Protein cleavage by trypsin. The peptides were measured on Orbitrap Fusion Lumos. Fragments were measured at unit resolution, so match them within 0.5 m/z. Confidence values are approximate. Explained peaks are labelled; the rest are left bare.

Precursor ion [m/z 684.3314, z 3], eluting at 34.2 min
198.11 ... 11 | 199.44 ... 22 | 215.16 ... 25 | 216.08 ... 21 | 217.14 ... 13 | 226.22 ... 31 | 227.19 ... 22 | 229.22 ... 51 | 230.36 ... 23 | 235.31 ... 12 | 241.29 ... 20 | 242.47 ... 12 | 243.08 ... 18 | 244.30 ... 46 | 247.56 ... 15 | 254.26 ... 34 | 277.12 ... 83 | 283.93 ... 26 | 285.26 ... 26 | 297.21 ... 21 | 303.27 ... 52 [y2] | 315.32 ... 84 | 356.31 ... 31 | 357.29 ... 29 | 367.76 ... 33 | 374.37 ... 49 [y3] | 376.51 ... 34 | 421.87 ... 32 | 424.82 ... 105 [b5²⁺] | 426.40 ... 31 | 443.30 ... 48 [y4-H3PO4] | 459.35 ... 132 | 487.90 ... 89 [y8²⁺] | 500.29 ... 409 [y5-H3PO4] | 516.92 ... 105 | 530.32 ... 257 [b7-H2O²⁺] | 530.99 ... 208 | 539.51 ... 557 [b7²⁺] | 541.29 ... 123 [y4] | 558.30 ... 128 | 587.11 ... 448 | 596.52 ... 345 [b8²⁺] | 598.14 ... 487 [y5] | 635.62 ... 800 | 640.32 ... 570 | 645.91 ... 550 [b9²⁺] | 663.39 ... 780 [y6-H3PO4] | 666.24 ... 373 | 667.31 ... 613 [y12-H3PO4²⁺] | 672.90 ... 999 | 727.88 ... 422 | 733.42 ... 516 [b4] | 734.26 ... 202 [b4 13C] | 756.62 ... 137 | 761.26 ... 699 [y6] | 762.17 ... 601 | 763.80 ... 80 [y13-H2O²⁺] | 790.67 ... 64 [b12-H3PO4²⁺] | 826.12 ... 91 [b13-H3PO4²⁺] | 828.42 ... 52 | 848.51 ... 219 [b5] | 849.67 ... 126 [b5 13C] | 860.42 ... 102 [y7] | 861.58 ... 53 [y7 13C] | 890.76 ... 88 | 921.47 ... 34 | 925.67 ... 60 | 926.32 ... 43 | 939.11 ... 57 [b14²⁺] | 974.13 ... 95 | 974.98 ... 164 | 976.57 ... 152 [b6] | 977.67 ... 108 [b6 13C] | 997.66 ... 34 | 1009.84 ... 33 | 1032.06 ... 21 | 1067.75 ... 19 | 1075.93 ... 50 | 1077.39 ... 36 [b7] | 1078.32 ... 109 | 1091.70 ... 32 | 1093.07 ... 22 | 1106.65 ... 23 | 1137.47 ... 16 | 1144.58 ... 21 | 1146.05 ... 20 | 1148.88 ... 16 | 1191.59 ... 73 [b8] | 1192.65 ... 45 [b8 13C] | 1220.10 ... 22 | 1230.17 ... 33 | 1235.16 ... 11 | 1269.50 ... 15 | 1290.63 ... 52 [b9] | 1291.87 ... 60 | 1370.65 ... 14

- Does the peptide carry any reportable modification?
  Yes. Mods: a TMT 6/10/11-plex tag on the N-terminus and phosphorylation on S12.

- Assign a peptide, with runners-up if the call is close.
  (+229.16)-NYILDQTNVYGS(+79.97)AQR (0.99)

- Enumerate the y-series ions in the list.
  y2, y3, y4, y5, y6, y7 and y8.

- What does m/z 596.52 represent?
  The annotation at m/z 596.52 is b8²⁺, which stands for the first 8 residues (NYILDQTN), charge 2+.

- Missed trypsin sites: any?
  None were missed.